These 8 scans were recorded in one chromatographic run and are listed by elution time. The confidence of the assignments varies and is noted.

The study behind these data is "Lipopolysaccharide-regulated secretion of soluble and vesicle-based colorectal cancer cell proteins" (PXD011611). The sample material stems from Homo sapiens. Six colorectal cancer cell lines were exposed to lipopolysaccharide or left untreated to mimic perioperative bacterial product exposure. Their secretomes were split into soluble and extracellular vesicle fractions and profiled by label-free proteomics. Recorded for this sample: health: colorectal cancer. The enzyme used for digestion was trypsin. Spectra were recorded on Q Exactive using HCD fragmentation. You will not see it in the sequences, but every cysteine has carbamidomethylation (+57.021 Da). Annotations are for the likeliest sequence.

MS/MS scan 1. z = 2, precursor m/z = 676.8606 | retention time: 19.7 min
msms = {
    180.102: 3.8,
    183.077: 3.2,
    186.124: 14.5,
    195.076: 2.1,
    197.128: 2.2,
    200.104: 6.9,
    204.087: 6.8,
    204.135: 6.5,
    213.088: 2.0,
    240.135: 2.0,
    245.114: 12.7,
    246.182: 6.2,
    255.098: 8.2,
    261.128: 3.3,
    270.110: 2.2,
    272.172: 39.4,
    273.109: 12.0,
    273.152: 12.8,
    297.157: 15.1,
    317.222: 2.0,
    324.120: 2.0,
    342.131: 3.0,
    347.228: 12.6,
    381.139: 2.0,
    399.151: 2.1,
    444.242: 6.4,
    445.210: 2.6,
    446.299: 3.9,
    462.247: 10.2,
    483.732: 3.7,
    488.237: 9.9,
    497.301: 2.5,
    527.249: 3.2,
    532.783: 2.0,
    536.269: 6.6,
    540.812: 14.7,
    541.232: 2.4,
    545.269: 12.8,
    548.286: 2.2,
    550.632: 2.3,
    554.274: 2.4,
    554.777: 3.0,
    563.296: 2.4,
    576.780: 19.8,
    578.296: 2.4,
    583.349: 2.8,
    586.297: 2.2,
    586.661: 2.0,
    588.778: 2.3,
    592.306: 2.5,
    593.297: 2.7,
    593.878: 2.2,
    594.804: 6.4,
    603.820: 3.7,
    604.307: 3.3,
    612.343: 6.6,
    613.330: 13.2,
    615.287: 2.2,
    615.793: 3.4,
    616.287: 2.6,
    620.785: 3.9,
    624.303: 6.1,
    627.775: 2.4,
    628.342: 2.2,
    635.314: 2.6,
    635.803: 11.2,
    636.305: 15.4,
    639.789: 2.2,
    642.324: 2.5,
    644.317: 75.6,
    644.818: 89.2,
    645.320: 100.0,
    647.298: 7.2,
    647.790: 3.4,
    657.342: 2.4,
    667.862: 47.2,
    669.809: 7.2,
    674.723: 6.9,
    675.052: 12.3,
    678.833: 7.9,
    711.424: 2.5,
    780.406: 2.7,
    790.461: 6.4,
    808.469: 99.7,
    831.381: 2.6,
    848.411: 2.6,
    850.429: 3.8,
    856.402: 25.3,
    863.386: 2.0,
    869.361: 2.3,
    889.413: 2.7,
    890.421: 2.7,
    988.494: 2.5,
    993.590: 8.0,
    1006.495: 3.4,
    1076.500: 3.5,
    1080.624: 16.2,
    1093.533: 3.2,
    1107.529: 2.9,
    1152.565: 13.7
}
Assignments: 246.182 = y2+ +VK, 347.228 = y3+ +T, 446.299 = y4+ +V, 583.349 = y5+ +H, 711.424 = y7+ +GA, 808.469 = y8+ +P, 993.590 = y10+ +GK, 497.301 = y10++, 1080.624 = y11+ +S, 540.812 = y11++, 612.343 = y12++ +E[Methyl], 273.109 = b2+ +EE[Methyl], 1006.495 = b10+, 1107.529 = b11+ +T, 554.274 = b11++, 603.820 = b12++ +V, 790.461 = y8-H2O+, 255.098 = b2-H2O+, 342.131 = b3-H2O+, 399.151 = b4-H2O+, 527.249 = b5-H2O+, 624.303 = b6-H2O+, 889.413 = b9-H2O+, 445.210 = b9-H2O++, 988.494 = b10-H2O+, 545.269 = b11-H2O++, 594.804 = b12-H2O++, 245.114 = a2+, 667.862 = precursor-H2O++, 462.247 = int PGAHV, 563.296 = int PGAHVT, 554.777 = b11++ 13C, 890.421 = b9-H2O+ 13C
Putative IDs:
#1 EE[Methyl]SGKPGAHVTVK | 85%
#2 E[Methyl]ESGKPGAHVTVK | 5%
The site of the modification is ambiguous.
Monoisotopic mass: 1351.7096 Da | Precursor mass error: -2.2 ppm | Source protein: Heterogeneous nuclear ribonucleoproteins A2/B1 (HNRNPA2B1, P22626) | Organism: Homo sapiens | Neutral mass: 1351.707 Da

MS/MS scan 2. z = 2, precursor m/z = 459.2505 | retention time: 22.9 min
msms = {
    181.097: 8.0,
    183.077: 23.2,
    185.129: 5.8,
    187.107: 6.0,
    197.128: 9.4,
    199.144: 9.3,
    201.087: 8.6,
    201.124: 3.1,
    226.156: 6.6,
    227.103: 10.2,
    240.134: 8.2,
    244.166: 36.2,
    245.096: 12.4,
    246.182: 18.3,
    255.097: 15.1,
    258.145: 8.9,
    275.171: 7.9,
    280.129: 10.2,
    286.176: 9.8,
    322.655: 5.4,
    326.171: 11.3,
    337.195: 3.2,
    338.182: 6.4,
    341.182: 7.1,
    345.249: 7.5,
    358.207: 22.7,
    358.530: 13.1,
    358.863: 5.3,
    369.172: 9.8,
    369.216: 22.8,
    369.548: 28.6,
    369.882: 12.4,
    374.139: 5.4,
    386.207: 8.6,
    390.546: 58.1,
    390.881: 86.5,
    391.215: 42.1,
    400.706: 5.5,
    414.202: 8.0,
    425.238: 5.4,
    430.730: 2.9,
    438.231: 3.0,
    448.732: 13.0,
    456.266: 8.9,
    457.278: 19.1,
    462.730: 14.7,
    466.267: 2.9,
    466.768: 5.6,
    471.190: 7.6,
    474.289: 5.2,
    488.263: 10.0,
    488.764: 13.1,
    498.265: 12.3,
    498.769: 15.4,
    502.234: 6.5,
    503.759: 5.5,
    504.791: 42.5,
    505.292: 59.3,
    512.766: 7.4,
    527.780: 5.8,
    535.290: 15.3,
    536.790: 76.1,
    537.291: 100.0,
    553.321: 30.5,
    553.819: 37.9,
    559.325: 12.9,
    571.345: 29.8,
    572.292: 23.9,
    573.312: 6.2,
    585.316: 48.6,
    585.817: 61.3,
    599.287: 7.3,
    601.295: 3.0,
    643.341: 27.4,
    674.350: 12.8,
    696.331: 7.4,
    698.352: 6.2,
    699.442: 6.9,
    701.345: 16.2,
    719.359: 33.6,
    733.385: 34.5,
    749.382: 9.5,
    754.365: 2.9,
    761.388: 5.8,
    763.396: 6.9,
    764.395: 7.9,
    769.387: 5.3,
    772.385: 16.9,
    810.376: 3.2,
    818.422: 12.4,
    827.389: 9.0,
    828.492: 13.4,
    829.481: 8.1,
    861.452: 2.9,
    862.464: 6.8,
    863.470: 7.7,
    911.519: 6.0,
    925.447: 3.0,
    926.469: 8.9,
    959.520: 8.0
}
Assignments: 275.171 = y2+ +QK, 719.359 = y6+, 818.422 = y7+ +V, 199.144 = b2+ +VV, 286.176 = b3+ +S, 258.145 = y2-NH3+, 386.207 = y3-H2O+, 701.345 = y6-H2O+, 400.706 = y7-H2O++, 754.365 = b7-NH3+
Putative IDs:
#1 VVSS[Formyl]IEQK | 30%
#2 VVS[Formyl]SIEQK | 5%
The site of the modification is ambiguous.
Neutral mass: 916.486 Da

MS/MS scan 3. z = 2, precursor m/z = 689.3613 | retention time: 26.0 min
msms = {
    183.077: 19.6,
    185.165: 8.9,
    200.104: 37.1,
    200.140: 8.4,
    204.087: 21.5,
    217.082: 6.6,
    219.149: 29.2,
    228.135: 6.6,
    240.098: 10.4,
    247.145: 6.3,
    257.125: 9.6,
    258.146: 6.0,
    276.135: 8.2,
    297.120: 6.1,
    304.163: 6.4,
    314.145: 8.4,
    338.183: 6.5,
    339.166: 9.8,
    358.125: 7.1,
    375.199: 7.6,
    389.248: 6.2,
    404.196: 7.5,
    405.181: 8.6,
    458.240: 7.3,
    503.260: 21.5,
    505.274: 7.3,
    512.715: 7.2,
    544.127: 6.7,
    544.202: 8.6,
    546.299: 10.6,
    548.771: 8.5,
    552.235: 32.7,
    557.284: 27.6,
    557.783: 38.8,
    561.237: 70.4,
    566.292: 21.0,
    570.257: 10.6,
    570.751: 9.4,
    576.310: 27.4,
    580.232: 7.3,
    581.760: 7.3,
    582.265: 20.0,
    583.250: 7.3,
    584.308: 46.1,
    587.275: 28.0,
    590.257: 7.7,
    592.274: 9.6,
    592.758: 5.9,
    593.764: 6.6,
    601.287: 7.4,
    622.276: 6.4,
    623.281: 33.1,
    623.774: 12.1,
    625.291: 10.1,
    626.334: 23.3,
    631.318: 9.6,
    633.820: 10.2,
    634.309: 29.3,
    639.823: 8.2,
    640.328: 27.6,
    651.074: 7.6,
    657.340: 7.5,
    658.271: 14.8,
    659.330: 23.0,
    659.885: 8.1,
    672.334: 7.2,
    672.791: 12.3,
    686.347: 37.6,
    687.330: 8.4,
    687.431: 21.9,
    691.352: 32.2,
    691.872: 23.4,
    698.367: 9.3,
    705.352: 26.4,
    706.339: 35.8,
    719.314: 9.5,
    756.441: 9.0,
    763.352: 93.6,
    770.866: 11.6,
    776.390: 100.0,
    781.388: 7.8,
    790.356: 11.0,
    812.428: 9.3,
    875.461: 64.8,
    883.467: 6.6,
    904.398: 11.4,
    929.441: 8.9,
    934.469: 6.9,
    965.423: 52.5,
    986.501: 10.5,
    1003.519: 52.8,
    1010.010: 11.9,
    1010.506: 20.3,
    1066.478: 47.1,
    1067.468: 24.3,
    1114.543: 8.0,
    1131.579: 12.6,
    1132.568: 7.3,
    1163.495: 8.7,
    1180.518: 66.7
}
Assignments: 505.274 = y4+, 576.310 = y5+ +A, 705.352 = y6+ +Q[Deamidated], 776.390 = y7+ +A, 875.461 = y8+ +V, 1003.519 = y9+ +Q, 1131.579 = y10+ +Q, 566.292 = y10++, 639.823 = y11++ +F, 247.145 = b2+ +VF, 375.199 = b3+ +Q, 503.260 = b4+ +Q, 986.501 = y9-NH3+, 1114.543 = y10-NH3+, 557.284 = y10-H2O++, 557.783 = y10-NH3++, 631.318 = y11-NH3++, 219.149 = a2+, 404.196 = int FQQ
Putative IDs:
#1 VFQQVAQ[Deamidated]ASKDR | 99%
Monoisotopic mass: 1376.7048 Da | Precursor mass error: +2.3 ppm | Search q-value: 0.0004 | Source protein: Plasminogen activator inhibitor 1 (SERPINE1, P05121) | Organism: Homo sapiens | Neutral mass: 1376.708 Da

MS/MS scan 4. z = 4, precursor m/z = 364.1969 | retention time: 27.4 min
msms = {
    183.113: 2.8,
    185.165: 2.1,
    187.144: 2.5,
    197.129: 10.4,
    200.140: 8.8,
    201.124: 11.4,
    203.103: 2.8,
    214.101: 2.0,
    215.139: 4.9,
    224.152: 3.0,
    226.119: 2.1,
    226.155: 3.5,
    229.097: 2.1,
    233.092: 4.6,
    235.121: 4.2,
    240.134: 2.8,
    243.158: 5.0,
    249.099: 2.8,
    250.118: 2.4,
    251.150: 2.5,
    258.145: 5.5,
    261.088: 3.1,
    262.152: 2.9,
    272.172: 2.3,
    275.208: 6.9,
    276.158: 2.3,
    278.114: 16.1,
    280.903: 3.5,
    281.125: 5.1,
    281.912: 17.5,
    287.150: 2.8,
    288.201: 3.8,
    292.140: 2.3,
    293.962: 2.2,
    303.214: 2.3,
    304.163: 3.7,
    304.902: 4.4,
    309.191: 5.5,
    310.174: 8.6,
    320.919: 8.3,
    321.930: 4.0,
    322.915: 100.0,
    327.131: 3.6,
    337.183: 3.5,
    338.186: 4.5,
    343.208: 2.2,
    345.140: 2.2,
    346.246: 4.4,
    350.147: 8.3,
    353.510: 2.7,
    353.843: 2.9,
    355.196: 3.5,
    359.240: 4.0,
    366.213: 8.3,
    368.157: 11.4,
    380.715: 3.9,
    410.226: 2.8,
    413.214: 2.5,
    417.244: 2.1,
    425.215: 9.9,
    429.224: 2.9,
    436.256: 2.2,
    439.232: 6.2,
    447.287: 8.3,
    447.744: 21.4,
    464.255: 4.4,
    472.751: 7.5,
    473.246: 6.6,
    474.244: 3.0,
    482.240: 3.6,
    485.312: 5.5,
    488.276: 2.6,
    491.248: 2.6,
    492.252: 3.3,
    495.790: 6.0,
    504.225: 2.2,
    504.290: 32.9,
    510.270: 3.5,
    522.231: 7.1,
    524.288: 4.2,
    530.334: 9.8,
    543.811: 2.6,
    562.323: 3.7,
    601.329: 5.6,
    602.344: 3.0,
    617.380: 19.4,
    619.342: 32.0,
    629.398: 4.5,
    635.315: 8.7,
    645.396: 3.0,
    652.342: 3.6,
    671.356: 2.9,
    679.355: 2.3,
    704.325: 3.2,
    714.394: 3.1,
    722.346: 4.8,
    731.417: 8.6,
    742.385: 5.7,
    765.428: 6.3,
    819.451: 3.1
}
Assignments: 275.208 = y2+ +KK, 346.246 = y3+ +A, 224.152 = y4++ +T, 562.323 = y5+ +D, 619.342 = y6+ +G, 310.174 = y6++, 819.451 = y8+ +SI, 543.811 = y11++ +PGL, 368.157 = b3+ +SE[Methyl]H, 522.231 = b5+ +PG, 635.315 = b6+ +L, 722.346 = b7+ +S, 601.329 = y6-H2O+, 350.147 = b3-H2O+, 504.225 = b5-H2O+, 203.103 = a2+
Putative IDs:
#1 SE[Methyl]HPGLSIGDTAKK | 85%
Monoisotopic mass: 1452.7573 Da | Precursor mass error: +0.8 ppm | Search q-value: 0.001 | Source protein: High mobility group protein B2 (HMGB2, P26583) | Organism: Homo sapiens | Neutral mass: 1452.758 Da

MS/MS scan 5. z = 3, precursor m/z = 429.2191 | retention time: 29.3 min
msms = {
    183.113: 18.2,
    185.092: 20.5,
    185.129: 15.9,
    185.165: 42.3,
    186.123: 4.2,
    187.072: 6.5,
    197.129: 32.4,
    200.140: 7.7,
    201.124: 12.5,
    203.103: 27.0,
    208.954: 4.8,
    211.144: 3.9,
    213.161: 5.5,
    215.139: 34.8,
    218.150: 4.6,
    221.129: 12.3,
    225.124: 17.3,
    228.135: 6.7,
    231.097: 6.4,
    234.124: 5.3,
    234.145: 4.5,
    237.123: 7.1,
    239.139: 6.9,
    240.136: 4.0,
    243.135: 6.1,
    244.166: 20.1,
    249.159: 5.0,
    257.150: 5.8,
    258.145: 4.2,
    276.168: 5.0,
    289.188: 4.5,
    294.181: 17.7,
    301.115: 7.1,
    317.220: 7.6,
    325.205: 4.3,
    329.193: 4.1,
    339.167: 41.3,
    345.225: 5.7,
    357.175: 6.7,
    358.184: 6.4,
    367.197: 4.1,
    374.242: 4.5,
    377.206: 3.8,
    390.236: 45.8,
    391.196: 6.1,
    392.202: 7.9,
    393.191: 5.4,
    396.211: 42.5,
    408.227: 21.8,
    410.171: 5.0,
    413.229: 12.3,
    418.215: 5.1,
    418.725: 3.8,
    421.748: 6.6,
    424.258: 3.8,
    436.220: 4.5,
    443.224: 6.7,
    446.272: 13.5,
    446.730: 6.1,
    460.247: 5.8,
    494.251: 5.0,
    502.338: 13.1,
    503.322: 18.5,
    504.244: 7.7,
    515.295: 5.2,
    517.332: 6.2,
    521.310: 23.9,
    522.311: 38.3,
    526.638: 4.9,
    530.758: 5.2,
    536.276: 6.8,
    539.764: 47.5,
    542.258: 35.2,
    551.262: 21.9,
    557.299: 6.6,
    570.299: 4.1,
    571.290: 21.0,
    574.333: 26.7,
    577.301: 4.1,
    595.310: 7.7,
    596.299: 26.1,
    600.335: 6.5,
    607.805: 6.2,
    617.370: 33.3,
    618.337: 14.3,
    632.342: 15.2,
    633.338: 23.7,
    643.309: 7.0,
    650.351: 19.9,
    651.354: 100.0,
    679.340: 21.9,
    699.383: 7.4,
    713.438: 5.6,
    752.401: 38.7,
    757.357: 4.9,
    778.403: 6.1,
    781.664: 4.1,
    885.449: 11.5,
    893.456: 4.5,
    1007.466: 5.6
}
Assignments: 367.197 = y3+ +GYK, 571.290 = y5+ +GF, 699.383 = y6+ +K, 885.449 = y8+ +GE, 443.224 = y8++, 551.262 = y10++ +S[Formyl]T, 607.805 = y11++ +L, 185.129 = b2+ +AL, 358.184 = b7++, 542.258 = y10-H2O++
Putative IDs:
#1 ALS[Formyl]TGEKGFGYK | 25%
#2 ALST[Formyl]GEKGFGYK | 15%
The site of the modification is ambiguous.
Neutral mass: 1284.635 Da

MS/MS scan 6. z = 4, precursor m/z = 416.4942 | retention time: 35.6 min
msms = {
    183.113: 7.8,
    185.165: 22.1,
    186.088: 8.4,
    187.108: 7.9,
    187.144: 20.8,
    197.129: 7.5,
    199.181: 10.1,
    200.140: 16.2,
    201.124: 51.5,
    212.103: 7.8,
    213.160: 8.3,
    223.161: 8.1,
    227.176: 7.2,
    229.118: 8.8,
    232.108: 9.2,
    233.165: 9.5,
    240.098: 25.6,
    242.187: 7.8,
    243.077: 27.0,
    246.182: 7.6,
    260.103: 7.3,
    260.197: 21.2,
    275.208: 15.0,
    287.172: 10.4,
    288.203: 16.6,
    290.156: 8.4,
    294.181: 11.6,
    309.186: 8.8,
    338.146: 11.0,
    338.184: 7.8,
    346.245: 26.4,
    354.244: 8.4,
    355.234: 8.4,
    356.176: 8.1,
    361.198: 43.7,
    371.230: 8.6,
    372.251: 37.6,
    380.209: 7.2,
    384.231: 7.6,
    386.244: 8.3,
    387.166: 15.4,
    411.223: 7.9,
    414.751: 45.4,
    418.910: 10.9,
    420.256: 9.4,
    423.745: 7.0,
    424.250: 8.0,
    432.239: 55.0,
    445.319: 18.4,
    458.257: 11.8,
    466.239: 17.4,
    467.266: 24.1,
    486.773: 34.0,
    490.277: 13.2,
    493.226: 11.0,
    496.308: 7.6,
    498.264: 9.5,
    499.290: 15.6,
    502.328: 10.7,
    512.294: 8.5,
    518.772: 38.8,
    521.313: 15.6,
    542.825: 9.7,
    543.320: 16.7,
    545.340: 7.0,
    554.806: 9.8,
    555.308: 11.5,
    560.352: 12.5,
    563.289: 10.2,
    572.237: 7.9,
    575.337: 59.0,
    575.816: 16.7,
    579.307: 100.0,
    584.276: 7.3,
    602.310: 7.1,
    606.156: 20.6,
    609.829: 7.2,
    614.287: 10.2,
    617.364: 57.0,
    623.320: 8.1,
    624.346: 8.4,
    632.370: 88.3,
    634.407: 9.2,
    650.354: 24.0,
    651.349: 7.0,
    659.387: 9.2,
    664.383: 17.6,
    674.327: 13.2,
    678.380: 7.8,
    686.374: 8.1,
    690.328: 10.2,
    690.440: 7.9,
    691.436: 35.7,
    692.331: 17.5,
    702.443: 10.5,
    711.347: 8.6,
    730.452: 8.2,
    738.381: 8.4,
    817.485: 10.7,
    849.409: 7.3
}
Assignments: 275.208 = y2+ +KK, 346.245 = y3+ +A, 445.319 = y4+ +V, 223.161 = y4++, 617.364 = y6+ +GD, 309.186 = y6++, 730.452 = y7+ +I, 817.485 = y8+ +S, 542.825 = y11++ +PGL, 242.187 = b2+ +IK, 423.745 = b8++, 467.266 = b9++ +S, 609.829 = b12++ +IGD, 543.320 = y5-NH3+, 424.250 = b4-H2O+, 458.257 = b9-H2O++, 650.354 = b13-H2O++, 686.374 = b14-NH3++
Putative IDs:
#1 IKGE[Methyl]HPGLSIGDVAKK | 80%
Neutral mass: 1661.948 Da

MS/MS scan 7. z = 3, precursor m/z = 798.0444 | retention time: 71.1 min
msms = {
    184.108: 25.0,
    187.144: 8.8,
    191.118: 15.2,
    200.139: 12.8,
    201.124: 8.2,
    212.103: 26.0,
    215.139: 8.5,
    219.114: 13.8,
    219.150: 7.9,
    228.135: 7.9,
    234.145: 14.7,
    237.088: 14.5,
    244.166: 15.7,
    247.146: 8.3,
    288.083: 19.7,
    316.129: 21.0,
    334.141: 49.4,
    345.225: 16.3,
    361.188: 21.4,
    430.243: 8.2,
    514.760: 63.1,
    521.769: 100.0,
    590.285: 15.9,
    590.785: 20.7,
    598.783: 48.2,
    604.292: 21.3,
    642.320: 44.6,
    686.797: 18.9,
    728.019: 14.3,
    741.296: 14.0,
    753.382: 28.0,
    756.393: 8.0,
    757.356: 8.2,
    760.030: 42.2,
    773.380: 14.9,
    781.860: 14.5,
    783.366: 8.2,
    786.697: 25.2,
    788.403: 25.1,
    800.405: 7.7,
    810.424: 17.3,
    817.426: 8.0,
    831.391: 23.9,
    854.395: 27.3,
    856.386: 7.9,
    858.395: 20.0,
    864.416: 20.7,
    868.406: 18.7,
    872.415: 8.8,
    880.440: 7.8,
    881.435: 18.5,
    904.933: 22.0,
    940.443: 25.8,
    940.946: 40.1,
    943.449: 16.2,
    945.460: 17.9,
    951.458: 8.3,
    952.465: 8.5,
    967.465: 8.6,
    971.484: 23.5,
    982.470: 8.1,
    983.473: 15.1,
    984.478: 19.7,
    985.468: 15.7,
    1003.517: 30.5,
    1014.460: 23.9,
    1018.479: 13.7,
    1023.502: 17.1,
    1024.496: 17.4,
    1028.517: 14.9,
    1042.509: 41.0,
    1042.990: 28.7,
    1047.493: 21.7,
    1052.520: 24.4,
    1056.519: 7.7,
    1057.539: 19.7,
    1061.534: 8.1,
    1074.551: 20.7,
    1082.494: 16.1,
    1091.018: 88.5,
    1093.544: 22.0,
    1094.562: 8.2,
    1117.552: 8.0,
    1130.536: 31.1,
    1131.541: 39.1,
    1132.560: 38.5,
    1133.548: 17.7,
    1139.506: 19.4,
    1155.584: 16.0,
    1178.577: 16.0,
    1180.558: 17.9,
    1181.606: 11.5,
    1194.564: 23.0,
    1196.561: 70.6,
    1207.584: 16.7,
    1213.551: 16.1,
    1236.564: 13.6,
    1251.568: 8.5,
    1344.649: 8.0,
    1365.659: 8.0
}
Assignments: 345.225 = y3+ +AVR, 1028.517 = y9+, 514.760 = y9++, 781.860 = y13++, 831.391 = y14++ +V, 904.933 = y15++ +F, 940.443 = y16++ +A, 1091.018 = y19++ +PGF, 760.030 = y20+++ +P, 212.103 = b2+ +NP, 642.320 = y6-H2O+, 757.356 = y7-H2O+, 1082.494 = y19-NH3++, 1130.536 = y20-H2O++, 858.395 = b15-NH3++, 184.108 = a2+, 1196.561 = precursor++, 940.946 = y16++ 13C
Putative IDs:
#1 NPPGFAFVEFE[Methyl]DPRDAEDAVR | 15%
#2 NPPGFAFVE[Methyl]FEDPRDAEDAVR | 15%
The site of the modification is ambiguous.
Neutral mass: 2391.111 Da

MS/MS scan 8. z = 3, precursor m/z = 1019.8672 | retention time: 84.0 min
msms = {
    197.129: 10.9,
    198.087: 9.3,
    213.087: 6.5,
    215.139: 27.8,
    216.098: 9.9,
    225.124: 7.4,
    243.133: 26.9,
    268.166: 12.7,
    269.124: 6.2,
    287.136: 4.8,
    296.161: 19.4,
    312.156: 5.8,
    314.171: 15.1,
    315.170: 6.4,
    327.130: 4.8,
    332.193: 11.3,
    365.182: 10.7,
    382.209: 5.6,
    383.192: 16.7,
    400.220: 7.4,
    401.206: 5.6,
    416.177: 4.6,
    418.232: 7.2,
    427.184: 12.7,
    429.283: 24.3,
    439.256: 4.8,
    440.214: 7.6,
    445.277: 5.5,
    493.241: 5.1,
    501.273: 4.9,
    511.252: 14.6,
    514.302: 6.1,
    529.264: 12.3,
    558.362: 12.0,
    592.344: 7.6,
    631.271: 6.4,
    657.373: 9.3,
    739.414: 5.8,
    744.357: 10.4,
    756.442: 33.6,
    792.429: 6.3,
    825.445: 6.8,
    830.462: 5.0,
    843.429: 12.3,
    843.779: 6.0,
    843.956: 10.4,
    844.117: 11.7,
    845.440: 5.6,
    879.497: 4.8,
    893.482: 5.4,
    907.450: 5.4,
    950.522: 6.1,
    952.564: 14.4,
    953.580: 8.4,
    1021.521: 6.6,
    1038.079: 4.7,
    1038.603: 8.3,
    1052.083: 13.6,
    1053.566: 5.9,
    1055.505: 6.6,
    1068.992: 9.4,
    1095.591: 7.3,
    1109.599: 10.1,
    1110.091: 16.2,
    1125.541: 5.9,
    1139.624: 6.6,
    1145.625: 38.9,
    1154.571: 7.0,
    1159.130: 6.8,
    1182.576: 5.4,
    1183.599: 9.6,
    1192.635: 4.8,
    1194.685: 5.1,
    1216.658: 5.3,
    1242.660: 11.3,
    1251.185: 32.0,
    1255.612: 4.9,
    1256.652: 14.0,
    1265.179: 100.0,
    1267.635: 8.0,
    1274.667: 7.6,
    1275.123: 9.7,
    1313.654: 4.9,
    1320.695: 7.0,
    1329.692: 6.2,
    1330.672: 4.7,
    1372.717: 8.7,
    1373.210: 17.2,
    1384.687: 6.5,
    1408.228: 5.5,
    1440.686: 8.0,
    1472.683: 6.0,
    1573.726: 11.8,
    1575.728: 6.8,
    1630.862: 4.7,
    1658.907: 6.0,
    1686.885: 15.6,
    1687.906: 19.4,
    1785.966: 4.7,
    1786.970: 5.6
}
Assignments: 332.193 = y3+ +NAK, 445.277 = y4+ +I, 558.362 = y5+ +I, 1145.625 = y10+, 1686.885 = y16+, 843.956 = y16++, 1785.966 = y17+ +V, 893.482 = y17++, 1052.083 = y20++ +GFL, 1109.599 = y21++ +D, 1159.130 = y22++ +V, 1216.658 = y23++ +D, 1265.179 = y24++ +P, 1372.717 = y26++ +SQ, 1408.228 = y27++ +A, 243.133 = b2+ +EL, 314.171 = b3+ +A, 401.206 = b4+ +S, 529.264 = b5+ +Q, 315.170 = y3-NH3+, 1256.652 = y24-NH3++, 1320.695 = y25-NH3++, 225.124 = b2-H2O+, 296.161 = b3-H2O+, 383.192 = b4-H2O+, 511.252 = b5-H2O+, 215.139 = a2+, 198.087 = int SQ-H2O, 213.087 = int PD, 216.098 = int SQ, 269.124 = int ASQ-H2O, 287.136 = int ASQ, 312.156 = int PDV, 400.220 = int LASQ, 427.184 = int PDVD, 440.214 = int QPDV, 631.271 = int PDVDGF, 1110.091 = y21++ 13C, 1373.210 = y26++ 13C, 1786.970 = y17+ 13C
Putative IDs:
#1 ELASQPDVDGFLVGGAS[Formyl]LKPEFVDIINAK | 80%
Neutral mass: 3056.580 Da